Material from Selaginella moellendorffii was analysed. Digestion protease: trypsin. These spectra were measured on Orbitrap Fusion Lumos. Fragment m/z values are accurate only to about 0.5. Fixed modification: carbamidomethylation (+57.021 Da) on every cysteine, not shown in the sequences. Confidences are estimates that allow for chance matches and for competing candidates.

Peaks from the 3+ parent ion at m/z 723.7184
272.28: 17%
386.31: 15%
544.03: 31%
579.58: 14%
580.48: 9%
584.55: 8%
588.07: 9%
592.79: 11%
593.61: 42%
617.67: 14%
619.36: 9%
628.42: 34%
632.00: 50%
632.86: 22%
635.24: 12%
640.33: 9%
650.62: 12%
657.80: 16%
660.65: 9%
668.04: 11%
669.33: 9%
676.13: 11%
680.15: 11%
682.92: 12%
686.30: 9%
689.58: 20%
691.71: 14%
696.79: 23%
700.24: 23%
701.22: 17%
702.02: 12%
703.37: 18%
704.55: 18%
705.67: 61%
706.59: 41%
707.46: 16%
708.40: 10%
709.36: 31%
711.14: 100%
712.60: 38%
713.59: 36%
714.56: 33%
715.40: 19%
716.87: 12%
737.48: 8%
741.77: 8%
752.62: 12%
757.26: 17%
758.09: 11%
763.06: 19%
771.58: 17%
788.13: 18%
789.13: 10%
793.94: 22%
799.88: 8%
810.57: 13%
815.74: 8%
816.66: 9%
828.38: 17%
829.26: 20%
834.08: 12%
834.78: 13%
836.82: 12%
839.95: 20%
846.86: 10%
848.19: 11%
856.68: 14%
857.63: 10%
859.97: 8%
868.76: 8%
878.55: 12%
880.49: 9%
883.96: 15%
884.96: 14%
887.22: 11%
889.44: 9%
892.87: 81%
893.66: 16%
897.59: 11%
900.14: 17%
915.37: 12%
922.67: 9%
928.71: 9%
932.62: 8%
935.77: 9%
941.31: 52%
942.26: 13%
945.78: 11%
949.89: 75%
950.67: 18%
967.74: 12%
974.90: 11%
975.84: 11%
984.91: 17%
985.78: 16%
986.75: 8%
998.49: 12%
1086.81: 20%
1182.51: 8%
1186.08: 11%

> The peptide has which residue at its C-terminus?
Arginine, written R.

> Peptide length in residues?
The peptide is 18 residues long.

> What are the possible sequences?
  RNPVLTEYLVQDLNQNPR, secure

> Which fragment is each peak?
b15²⁺ 892.87; y16²⁺ or b16²⁺ 949.89; b10²⁺ 593.61; y5 628.42; b9²⁺ 544.03; y2 272.28; b14²⁺ 828.38; b13²⁺ 771.58; y3 386.31; b7 810.57

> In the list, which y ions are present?
y2, y3 and y5.

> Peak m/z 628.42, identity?
The annotation at m/z 628.42 is y5, which stands for the last 5 residues (NQNPR), charge 1+.